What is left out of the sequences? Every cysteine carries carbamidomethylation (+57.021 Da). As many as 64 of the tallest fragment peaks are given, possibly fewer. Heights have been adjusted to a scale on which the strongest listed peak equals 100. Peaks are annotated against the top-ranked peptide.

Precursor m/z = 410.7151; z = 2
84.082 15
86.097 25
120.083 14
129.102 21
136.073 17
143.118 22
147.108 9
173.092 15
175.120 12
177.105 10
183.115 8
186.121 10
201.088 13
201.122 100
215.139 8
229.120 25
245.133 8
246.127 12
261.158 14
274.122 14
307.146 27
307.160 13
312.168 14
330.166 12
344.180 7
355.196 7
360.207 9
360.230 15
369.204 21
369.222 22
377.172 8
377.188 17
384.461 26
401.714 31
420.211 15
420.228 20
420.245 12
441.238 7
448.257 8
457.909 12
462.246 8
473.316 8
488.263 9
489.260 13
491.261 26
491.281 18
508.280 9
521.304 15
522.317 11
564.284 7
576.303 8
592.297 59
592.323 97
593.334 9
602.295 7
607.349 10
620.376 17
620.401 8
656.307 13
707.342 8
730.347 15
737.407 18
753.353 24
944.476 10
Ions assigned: a2 201.122, y5 592.323, parent-18^2+ 401.714, y2 307.146, y4 491.261, imm L/I 86.097, b2 229.120, y1-18 129.102, y3 420.228, imm K-17 84.082, b6-18 656.307, b3 330.166
Sequence: DLTALCK
Estimated probability: 0.85
Modified residues: only the fixed ones; Backbone bonds with an ion: 4 of 6; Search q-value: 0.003; From protein: Lysine-specific histone demethylase 1A (KDM1A, O60341); Species: Homo sapiens; Observed mass: 819.416 Da; Order not shown by the fragments: D1-L2, C6-K7

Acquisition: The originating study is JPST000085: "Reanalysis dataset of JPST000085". The biological source of the sample is Homo sapiens. Sample conditions: strain: 585A1 induced pluripotent stem cell line; material: cells. The peptides come from proteins digested with trypsin. Mass spectrometer: TripleTOF 5600.